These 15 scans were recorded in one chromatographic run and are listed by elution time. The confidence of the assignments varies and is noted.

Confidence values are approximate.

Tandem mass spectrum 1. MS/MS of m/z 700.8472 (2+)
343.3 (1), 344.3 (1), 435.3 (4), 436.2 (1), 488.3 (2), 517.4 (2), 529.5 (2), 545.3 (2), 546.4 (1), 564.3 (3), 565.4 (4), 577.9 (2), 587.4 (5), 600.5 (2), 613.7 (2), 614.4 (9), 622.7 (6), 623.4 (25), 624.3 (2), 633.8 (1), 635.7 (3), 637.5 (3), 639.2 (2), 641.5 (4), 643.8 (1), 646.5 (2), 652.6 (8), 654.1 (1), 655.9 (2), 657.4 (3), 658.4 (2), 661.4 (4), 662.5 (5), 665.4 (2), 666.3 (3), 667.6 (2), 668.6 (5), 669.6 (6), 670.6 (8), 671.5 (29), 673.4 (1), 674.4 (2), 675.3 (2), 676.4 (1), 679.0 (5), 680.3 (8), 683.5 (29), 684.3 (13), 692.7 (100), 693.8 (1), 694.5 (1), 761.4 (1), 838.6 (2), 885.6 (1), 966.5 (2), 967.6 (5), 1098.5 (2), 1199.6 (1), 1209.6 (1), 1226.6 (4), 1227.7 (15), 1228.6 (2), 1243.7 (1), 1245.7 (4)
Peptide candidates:
- [+229.1629]-NAHREEMER, 90%
Peak assignments: y3 +MER = 435.3; y4 +E = 564.3; b8 = 1226.6; a4 = 680.3; parent-NH3 2+ = 692.7; y3 13C = 436.2

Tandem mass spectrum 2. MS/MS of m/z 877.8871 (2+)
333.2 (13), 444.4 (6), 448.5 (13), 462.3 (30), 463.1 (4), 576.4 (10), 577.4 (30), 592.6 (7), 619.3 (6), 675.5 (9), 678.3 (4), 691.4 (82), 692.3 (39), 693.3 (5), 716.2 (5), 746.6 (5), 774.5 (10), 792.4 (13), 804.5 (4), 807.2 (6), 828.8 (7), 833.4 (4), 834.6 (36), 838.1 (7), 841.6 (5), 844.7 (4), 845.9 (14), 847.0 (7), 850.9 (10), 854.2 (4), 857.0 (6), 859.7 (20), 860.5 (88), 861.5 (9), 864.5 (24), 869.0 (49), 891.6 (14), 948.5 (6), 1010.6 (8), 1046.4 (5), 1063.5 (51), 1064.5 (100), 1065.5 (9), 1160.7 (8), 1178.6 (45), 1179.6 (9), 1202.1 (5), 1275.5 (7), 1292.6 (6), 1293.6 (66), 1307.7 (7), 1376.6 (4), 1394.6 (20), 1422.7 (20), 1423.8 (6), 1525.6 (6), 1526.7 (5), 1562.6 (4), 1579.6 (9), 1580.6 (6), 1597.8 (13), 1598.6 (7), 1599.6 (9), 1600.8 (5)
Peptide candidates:
- [+229.1629]-MSGADTVGDDDEASR, 99%
Peak assignments: y4 = 462.3; y5 +D = 577.4; y8 +GDD = 864.5; y10 +TV = 1064.5; y13 +GAD = 1307.7; y14 +S = 1394.6; b2 +[+229.1629]-MS = 448.5; b4 +GA = 576.4; b5 +D = 691.4; b6 +T = 792.4; b7 +V = 891.6; b8 +G = 948.5; b9 +D = 1063.5; b10 +D = 1178.6; b11 +D = 1293.6; b12 +E = 1422.7; y4-H2O = 444.4; y10-H2O = 1046.4; y14-H2O = 1376.6; b6-H2O = 774.5; b10-H2O = 1160.7; b11-H2O = 1275.5; b14-H2O = 1562.6; y3 or a1 = 333.2; parent-H2O 2+ = 869.0; y10 13C = 1065.5; b12 13C = 1423.8

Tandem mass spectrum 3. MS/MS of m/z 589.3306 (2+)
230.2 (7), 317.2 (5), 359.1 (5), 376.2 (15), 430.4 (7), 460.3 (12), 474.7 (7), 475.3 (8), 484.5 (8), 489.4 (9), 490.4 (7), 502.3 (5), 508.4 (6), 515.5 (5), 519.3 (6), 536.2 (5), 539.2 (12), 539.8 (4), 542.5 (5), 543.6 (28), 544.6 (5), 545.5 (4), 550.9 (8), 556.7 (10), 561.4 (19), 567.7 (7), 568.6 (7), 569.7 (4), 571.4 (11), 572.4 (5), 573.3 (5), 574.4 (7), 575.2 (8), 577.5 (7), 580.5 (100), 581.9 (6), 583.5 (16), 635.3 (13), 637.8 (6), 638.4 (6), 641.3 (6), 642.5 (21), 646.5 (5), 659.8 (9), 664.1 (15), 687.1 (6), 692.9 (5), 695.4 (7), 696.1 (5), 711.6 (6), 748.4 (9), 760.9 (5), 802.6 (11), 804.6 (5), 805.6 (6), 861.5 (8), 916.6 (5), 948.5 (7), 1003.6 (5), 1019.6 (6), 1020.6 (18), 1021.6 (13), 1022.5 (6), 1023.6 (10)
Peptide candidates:
- [+229.1629]-SLLVC[+57.0215]NSR, 99%
Peak assignments: y3 +NSR = 376.2; y5 +VC[+57.0215] = 635.3; y6 +L = 748.4; y7 +L = 861.5; b1 +[+229.1629]-S = 317.2; b2 +L = 430.4; b3 +L = 543.6; b4 +V = 642.5; b5 +C[+57.0215] = 802.6; b6 +N = 916.6; b7 +S = 1003.6; y4-NH3 = 519.3; a3 = 515.5; parent-H2O 2+ = 580.5; b3 13C = 544.6

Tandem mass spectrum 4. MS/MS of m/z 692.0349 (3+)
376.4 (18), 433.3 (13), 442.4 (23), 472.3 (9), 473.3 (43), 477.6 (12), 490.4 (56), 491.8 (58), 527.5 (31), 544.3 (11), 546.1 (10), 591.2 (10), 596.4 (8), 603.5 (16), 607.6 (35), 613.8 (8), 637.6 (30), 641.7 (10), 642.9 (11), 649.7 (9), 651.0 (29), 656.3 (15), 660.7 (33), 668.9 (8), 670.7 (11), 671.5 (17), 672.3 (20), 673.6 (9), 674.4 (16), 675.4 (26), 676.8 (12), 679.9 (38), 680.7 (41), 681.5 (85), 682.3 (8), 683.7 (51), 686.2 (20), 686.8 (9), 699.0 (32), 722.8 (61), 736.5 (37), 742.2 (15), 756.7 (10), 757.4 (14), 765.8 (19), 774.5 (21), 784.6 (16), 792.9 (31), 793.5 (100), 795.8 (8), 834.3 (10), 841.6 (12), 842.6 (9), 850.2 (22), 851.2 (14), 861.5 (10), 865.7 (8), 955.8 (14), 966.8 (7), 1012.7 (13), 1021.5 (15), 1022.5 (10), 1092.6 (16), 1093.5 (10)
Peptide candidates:
- [+229.1629]-MGQHSLVAC[+57.0215]SGNLNK[+229.1629], 99%
Peak assignments: y1 +K[+229.1629] = 376.4; y2 +N = 490.4; y3 +L = 603.5; y5 +GN = 774.5; y6 +S = 861.5; y7 +C[+57.0215] = 1021.5; y8 +A = 1092.6; y9 2+ +V = 596.4; b6 2+ = 442.4; b7 2+ +V = 491.8; b8 2+ +A = 527.5; b9 2+ +C[+57.0215] = 607.6; b10 2+ +S = 651.0; b12 2+ +GN = 736.5; b13 2+ +L = 792.9; b14 2+ +N = 850.2; y2-H2O = 472.3; parent-H2O 3+ = 686.2; y7 13C = 1022.5; y8 13C = 1093.5

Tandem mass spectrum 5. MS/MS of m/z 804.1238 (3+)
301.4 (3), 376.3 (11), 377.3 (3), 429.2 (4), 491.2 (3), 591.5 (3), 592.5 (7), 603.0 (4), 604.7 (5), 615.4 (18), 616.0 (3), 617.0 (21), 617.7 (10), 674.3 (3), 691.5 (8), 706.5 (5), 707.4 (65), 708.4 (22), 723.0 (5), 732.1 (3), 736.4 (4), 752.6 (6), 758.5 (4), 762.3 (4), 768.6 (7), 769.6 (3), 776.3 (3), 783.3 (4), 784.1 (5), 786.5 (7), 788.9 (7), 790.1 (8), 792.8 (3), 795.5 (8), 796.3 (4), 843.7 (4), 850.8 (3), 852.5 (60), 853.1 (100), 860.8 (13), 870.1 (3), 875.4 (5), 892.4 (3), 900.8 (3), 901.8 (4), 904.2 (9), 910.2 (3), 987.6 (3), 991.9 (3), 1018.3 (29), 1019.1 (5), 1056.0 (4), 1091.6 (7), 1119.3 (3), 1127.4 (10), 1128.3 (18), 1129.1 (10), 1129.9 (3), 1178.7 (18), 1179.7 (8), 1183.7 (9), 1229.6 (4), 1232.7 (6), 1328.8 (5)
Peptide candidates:
- [+229.1629]-AQYDPAK[+229.1629]PNYISLDK[+229.1629], 99%
Peak assignments: y1 +K[+229.1629] = 376.3; y4 +SLD = 691.5; y8 = 1178.7; y9 2+ +K[+229.1629] = 768.6; y11 2+ +PA = 852.5; y12 2+ +D = 910.2; b1 +[+229.1629]-A = 301.4; b2 +Q = 429.2; b3 +Y = 592.5; b4 +D = 707.4; b7 +PAK[+229.1629] = 1232.7; b7 2+ = 617.0; b11 2+ = 860.8; b12 2+ +S = 904.2; b14 2+ +LD = 1018.3; y1 13C = 377.3; b4 13C = 708.4; y8 13C = 1179.7

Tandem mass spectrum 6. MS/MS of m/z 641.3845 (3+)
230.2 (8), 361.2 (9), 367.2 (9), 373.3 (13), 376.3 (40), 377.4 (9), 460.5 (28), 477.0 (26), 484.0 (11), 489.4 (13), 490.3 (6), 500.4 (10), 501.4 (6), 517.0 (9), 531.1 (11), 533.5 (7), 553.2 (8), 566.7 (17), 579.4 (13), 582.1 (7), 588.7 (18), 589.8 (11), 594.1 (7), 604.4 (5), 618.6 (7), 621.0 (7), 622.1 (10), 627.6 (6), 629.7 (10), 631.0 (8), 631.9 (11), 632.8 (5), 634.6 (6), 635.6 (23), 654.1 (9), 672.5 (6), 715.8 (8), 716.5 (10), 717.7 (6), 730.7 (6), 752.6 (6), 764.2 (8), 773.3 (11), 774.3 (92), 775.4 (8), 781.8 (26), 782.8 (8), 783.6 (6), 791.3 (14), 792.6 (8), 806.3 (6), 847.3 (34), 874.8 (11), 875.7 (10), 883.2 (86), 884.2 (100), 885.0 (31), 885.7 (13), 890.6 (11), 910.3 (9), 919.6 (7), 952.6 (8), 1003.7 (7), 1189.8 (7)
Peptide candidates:
- [+229.1629]-MMGLEVLGEK[+229.1629]K[+229.1629], 99%
Peak assignments: y1 +K[+229.1629] = 376.3; y2 2+ +K[+229.1629] = 367.2; y4 +GE = 919.6; y4 2+ = 460.5; y5 2+ +L = 517.0; y6 2+ +V = 566.7; y7 2+ +E = 631.0; y9 2+ +GL = 715.8; y10 2+ +M = 781.8; b1 +[+229.1629]-M = 361.2; b5 = 791.3; b6 +V = 890.6; b7 +L = 1003.7; b8 2+ +G = 531.1; b10 2+ +EK[+229.1629] = 774.3; y7-H2O 2+ = 622.1; parent-H2O 3+ = 635.6; y1 13C = 377.4

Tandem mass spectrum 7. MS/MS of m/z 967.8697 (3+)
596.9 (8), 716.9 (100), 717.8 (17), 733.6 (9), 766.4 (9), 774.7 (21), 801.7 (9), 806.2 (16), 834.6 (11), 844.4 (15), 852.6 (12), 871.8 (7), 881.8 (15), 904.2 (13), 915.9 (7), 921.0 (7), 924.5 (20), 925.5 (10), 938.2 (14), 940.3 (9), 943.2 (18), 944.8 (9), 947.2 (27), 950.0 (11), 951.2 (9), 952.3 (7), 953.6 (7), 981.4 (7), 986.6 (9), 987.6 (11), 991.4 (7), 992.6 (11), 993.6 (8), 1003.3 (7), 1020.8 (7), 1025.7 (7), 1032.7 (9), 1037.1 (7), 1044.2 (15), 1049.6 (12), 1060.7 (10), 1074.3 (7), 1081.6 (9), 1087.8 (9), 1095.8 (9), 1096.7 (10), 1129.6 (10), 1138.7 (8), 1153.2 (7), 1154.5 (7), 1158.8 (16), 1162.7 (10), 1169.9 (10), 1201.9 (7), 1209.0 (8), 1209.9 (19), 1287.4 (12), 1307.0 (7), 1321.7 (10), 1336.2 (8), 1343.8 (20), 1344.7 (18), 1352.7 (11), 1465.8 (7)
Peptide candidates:
- [+229.1629]-TLLAQGNQIALLDSPTALSMEEK[+229.1629], 90%
Peak assignments: y5 = 852.6; y10 = 1321.7; b11 = 1352.7; b12 +L = 1465.8; b12 2+ = 733.6; b14 2+ +DS = 834.6; b18 2+ = 1025.7; y15 2+ or b16-H2O 2+ = 924.5

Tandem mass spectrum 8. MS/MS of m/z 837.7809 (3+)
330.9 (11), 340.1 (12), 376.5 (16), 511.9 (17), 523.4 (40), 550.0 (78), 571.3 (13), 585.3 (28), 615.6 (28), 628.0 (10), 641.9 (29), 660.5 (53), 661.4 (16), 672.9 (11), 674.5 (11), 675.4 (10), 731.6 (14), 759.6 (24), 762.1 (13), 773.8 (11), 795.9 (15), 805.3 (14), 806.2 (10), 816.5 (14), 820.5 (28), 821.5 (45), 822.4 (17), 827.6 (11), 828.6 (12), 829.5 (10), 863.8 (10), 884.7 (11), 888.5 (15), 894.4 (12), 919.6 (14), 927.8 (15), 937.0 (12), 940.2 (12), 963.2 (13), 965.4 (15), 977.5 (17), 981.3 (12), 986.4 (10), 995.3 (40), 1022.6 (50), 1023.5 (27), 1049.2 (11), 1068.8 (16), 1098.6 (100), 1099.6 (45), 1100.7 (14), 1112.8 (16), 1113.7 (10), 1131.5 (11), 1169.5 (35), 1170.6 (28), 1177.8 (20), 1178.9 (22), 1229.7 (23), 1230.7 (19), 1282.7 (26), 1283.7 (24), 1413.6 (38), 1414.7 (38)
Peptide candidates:
- [+229.1629]-VEESGYAGFIMPIEVHFK[+229.1629], 99%
Peak assignments: y2 +FK[+229.1629] = 523.4; y3 +H = 660.5; y3 2+ = 330.9; y4 +V = 759.6; y5 +E = 888.5; y7 +PI = 1098.6; y7 2+ = 550.0; y8 +M = 1229.7; y8 2+ = 615.6; y14 2+ = 919.6; y15 2+ +S = 963.2; b4 = 674.5; b6 +GY = 894.4; b7 +A = 965.4; b8 +G = 1022.6; b9 +F = 1169.5; b9 2+ = 585.3; b10 +I = 1282.7; b10 2+ = 641.9; b11 +M = 1413.6; b16 2+ = 995.3; b17 2+ +F = 1068.8; y3 13C = 661.4; b8 13C = 1023.5; y7 13C = 1099.6; b9 13C = 1170.6; y8 13C = 1230.7; b10 13C = 1283.7; b11 13C = 1414.7

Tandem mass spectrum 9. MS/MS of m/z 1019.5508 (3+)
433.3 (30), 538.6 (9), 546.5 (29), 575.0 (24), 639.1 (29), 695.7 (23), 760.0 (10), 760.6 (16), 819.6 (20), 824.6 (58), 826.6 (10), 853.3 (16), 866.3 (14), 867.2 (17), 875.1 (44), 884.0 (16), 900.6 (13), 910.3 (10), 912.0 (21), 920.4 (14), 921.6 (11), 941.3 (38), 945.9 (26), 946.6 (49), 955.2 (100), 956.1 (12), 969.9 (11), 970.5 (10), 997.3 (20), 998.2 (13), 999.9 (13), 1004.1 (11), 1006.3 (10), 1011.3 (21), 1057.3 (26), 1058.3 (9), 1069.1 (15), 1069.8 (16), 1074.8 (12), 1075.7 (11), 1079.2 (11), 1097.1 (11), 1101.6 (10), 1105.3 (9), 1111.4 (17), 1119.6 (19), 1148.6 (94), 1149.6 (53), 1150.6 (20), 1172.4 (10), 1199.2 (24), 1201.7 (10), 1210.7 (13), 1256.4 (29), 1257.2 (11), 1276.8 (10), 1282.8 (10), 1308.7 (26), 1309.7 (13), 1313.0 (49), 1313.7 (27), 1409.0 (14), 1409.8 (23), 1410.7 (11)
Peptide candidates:
- [+229.1629]-K[+229.1629]EVFLSNLEETC[+57.0215]PMTC[+57.0215]ILGK[+229.1629], 99%
Peak assignments: y2 +GK[+229.1629] = 433.3; y3 +L = 546.5; y5 +C[+57.0215]I = 819.6; y8 +PMT = 1148.6; y8 2+ = 575.0; y9 +C[+57.0215] = 1308.7; y10 +T = 1409.8; b5 2+ = 538.6; b7 +SN = 1276.8; b7 2+ = 639.1; b8 2+ +L = 695.7; b9 2+ +E = 760.0; b10 2+ +E = 824.6; b11 2+ +T = 875.1; b12 2+ +C[+57.0215] = 955.2; b14 2+ +PM = 1069.1; b15 2+ +T = 1119.6; b17 2+ +C[+57.0215]I = 1256.4; b18 2+ +L = 1313.0; y8 13C = 1149.6; y9 13C = 1309.7; y10 13C = 1410.7

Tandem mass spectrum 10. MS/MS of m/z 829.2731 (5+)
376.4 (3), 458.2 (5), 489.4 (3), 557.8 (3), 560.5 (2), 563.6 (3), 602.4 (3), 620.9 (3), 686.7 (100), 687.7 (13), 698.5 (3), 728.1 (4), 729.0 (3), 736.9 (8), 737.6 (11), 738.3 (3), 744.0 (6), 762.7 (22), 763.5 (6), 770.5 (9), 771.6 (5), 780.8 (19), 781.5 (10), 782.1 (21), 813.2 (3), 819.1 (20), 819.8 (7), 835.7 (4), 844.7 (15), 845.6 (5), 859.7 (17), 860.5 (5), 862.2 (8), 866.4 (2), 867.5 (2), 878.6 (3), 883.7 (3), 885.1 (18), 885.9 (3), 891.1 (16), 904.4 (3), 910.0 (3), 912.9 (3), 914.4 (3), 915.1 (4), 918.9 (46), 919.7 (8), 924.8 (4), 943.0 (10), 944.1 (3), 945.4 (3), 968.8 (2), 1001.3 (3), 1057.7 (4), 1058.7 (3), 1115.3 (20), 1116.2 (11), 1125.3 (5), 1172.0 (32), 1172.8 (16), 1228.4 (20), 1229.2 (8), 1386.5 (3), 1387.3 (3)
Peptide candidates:
- [+229.1629]-IVVAGNNEDVSFSRPADLDLIQSTPFK[+229.1629]PLALK[+229.1629], 90%
Peak assignments: y1 +K[+229.1629] = 376.4; y2 +L = 489.4; y3 +A = 560.5; y5 +PL = 770.5; y8 2+ +PFK[+229.1629] = 686.7; y9 2+ +T = 736.9; y10 2+ +S = 780.8; y11 2+ +Q = 844.7; b13 2+ = 781.5; b14 2+ +R = 859.7; b18 2+ = 1057.7; b19 2+ +D = 1115.3; b20 2+ +L = 1172.0; b21 2+ +I = 1228.4; b24 2+ +QST = 1386.5; y5 13C = 771.6

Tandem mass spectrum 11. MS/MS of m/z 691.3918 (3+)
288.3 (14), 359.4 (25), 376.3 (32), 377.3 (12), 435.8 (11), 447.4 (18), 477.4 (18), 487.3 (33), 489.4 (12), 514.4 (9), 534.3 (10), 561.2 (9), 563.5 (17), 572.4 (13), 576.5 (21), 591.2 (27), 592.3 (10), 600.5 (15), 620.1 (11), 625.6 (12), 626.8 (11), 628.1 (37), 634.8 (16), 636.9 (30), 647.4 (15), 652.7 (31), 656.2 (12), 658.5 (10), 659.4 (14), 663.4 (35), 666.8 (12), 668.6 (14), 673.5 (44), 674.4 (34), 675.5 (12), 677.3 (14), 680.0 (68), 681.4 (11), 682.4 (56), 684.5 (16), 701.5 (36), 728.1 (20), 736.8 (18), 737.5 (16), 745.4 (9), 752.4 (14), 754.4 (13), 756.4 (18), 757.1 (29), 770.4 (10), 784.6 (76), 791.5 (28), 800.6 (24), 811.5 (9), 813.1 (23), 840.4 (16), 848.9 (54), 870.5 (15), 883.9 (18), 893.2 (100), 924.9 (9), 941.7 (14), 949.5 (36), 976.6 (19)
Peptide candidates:
- [+229.1629]-LVLEWADSEVTLQALR, 90%
Peak assignments: y2 +LR = 288.3; y3 +A = 359.4; y4 +Q = 487.3; y5 +L = 600.5; y6 +T = 701.5; y7 +V = 800.6; b4 = 684.5; b5 +W = 870.5; b6 +A = 941.7; b8 2+ +DS = 572.4; b9 2+ +E = 636.9; b14 2+ = 893.2; b15 2+ +L = 949.5; b9-H2O 2+ = 628.1; b12-H2O 2+ = 784.6

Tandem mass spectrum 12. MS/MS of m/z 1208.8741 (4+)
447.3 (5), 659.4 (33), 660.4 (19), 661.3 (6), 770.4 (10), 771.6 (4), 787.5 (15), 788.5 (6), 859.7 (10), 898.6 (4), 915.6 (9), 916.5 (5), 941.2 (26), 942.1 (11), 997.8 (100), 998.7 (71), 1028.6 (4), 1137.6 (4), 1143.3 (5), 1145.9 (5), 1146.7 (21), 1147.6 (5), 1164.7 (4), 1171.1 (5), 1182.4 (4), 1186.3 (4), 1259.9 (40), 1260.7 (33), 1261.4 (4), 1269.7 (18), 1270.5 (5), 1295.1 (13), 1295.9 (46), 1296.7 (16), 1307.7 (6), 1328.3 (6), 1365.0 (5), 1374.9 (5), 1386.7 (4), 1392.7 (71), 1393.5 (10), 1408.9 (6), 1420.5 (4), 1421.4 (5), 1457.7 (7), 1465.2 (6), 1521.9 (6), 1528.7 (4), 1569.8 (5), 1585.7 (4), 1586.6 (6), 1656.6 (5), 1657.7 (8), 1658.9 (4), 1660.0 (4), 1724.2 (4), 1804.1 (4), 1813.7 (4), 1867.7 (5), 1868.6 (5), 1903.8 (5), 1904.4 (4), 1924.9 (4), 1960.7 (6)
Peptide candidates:
- [+229.1629]-RGPEC[+57.0215]VQYLQQEYLPSLQVAPEIIQEFC[+57.0215]QALQQPDAK[+229.1629], 90%
Peak assignments: y2 +AK[+229.1629] = 447.3; y4 +PD = 659.4; y5 +Q = 787.5; y6 +Q = 915.6; y7 +L = 1028.6; y21 2+ = 1328.3; y23 2+ +PS = 1420.5; b12 2+ = 859.7; b13 2+ +Y = 941.2; b14 2+ +L = 997.8; b19 2+ = 1259.9; b20 2+ +A = 1295.1; b29 2+ = 1867.7; y5-NH3 = 770.4; y5-NH3 13C = 771.6; y5 13C = 788.5; y6 13C = 916.5

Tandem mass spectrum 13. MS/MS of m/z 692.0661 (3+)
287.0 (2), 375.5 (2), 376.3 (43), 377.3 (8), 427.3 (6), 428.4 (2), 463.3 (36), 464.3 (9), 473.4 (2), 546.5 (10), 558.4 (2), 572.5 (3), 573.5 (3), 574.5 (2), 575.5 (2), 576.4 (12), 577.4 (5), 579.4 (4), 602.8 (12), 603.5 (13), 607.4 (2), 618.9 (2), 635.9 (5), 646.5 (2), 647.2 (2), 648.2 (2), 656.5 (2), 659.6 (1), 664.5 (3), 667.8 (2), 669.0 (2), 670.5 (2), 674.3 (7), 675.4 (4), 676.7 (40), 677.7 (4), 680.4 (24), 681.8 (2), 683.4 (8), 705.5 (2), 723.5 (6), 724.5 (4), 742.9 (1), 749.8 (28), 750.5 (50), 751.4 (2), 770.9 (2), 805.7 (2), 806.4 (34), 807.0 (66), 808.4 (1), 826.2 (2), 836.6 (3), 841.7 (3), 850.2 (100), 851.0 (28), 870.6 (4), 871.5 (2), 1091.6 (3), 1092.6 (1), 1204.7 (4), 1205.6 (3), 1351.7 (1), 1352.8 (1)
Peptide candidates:
- [+229.1629]-LEIYEDVLFFLSK[+229.1629], 90%
Peak assignments: y1 +K[+229.1629] = 376.3; y2 +S = 463.3; y3 +L = 576.4; y4 +F = 723.5; y5 +F = 870.6; b7 = 1091.6; b7 2+ = 546.5; b8 +L = 1204.7; b8 2+ = 602.8; b9 2+ +F = 676.7; b10 2+ +F = 749.8; b11 2+ +L = 806.4; b12 2+ +S = 850.2; y4-H2O = 705.5; y1 13C = 377.3; y2 13C = 464.3; y3 13C = 577.4; y5 13C = 871.5; b7 13C = 1092.6; b8 13C = 1205.6

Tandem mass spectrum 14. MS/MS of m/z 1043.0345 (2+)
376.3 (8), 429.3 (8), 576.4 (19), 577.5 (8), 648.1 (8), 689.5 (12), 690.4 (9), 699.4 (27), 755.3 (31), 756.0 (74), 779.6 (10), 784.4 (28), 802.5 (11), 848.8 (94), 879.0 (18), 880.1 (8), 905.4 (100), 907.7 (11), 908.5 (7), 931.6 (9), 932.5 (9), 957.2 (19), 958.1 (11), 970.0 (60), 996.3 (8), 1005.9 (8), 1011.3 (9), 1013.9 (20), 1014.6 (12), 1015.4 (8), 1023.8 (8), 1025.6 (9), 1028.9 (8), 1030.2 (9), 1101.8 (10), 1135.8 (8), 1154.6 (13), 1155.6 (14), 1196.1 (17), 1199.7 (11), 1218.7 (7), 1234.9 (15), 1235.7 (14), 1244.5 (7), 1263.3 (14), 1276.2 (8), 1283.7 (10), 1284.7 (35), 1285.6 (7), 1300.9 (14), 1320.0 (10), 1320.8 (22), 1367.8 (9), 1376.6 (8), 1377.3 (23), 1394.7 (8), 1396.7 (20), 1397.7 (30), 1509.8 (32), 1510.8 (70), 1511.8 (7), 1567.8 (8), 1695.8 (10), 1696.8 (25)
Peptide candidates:
- [+229.1629]-WYITDFVELLGELEE, 90%
Peak assignments: y5 = 576.4; y6 +L = 689.5; y7 +L = 802.5; y8 +E = 931.6; b7 = 1154.6; b8 +E = 1283.7; b9 +L = 1396.7; b10 +L = 1509.8; b12 +GE = 1695.8; y7-H2O = 784.4; y5 13C = 577.5

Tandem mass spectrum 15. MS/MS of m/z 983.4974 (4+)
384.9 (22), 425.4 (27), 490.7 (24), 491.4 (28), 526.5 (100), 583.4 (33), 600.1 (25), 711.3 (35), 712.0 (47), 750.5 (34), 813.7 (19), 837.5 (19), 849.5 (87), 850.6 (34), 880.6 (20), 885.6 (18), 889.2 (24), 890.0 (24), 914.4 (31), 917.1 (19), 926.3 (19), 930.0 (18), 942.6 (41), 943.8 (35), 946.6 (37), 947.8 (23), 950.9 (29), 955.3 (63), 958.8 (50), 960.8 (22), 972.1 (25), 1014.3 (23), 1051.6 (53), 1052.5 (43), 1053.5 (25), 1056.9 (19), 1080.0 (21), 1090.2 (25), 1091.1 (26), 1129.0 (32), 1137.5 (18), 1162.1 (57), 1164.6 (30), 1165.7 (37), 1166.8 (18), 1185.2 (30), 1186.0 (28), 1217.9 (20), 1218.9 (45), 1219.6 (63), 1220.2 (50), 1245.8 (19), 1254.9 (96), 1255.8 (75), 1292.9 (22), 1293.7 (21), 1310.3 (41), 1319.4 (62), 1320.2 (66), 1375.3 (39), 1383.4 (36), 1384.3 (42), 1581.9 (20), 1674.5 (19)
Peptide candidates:
- [+229.1629]-DDPVIEGPMYVTEMAFLSDPADGSLYILGTQK[+229.1629], 80%
Peak assignments: y7 = 1051.6; y7 2+ = 526.5; y8 +L = 1164.6; y19 2+ = 1129.0; y27 2+ = 1581.9; b7 = 955.3; b20 2+ = 1218.9; b21 2+ +A = 1254.9; b24 2+ +DGS = 1384.3; b6-H2O = 880.6; b21-H2O 2+ = 1245.8

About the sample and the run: The sample is from Homo sapiens. Peptides were generated by digestion with trypsin. MS instrument: Orbitrap Fusion Lumos | fragmentation: CID. The fragment scans are low resolution (about ±0.5 m/z).